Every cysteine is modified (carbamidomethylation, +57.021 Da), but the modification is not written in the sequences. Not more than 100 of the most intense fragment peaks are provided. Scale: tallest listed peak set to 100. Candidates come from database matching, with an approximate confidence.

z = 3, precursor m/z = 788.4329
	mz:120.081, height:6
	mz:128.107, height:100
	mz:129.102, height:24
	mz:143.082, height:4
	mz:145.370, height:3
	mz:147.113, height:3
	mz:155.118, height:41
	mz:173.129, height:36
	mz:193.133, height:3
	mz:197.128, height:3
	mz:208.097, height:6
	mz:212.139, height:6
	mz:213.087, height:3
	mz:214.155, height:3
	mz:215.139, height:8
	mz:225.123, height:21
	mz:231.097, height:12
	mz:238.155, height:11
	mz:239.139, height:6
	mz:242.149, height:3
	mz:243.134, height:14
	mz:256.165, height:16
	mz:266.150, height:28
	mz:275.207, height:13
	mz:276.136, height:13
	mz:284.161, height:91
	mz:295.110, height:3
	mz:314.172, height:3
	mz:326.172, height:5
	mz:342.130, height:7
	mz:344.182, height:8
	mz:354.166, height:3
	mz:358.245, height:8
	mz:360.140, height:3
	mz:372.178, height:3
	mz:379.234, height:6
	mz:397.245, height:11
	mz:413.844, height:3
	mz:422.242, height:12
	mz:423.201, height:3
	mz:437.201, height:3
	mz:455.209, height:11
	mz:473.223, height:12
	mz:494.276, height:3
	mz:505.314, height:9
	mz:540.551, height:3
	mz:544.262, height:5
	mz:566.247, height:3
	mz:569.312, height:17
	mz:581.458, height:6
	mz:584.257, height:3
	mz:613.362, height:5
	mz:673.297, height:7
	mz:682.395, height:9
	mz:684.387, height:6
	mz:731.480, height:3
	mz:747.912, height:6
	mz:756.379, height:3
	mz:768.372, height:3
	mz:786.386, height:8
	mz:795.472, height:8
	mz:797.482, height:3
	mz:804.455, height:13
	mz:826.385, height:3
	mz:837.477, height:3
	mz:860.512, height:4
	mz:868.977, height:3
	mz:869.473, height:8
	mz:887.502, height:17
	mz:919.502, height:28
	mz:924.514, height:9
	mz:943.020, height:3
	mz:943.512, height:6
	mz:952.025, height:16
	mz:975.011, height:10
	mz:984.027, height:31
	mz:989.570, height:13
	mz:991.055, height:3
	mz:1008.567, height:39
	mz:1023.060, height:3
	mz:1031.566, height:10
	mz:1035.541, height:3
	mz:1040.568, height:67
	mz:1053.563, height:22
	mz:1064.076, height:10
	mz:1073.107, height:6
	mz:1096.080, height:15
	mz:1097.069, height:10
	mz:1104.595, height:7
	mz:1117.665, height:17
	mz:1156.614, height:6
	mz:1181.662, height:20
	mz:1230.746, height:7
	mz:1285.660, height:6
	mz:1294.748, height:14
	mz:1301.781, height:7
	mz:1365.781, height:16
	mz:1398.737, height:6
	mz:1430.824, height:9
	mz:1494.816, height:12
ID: [Acetyl]-LQLETEIEALKEELLFM[Oxidation]KK - likely, 80%
Precursor neutral mass: 2362.277 Da
Explained peaks: {"128.107": "a1", "284.161": "b2", "1040.568": "y17^2", "1008.567": "y17-64^2", "984.027": "y16^2", "919.502": "y15^2", "266.150": "b2-18", "129.102": "y1-18", "1053.563": "y8", "225.123": "internal-LE-18", "1181.662": "y9", "569.312": "y4", "1117.665": "y9-64", "887.502": "y15-64^2", "952.025": "y16-64^2", "256.165": "a2", "1365.781": "y11", "1096.080": "y18-17^2", "1294.748": "y10", "243.134": "internal-LE", "275.207": "y2", "276.136": "internal-M[Oxidation]K", "989.570": "y8-64", "804.455": "y13^2", "231.097": "internal-ET", "1494.816": "y12", "473.223": "internal-LETE", "422.242": "y3", "397.245": "b3", "975.011": "y16-18^2", "1031.566": "y17-18^2", "924.514": "y7", "682.395": "y5", "505.314": "y4-64", "1430.824": "y12-64", "869.473": "b7", "215.139": "internal-LE-28", "344.182": "internal-LET", "795.472": "y6", "358.245": "y3-64", "1104.595": "y18^2", "1230.746": "y10-64", "342.130": "internal-ETE-18", "1301.781": "y11-64", "379.234": "b3-18", "120.081": "immonium F", "747.912": "y12^2", "326.172": "internal-LET-18", "756.379": "b6", "360.140": "internal-ETE", "295.110": "internal-FM[Oxidation]", "314.172": "internal-IEA", "372.178": "internal-EIE", "242.149": "internal-QL", "147.113": "y1", "354.166": "internal-EIE-18", "214.155": "internal-QL-28", "1035.541": "y8-18", "213.087": "internal-ET-18", "731.480": "y6-64", "868.977": "y14^2"}

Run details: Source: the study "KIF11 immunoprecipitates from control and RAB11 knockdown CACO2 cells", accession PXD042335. Sample organism: Homo sapiens. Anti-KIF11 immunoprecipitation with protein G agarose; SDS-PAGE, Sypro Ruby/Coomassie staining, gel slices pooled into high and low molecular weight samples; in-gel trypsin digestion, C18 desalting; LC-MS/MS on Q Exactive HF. Proteins were proteolysed with trypsin. Recorded with HCD fragmentation (instrument: Q Exactive HF).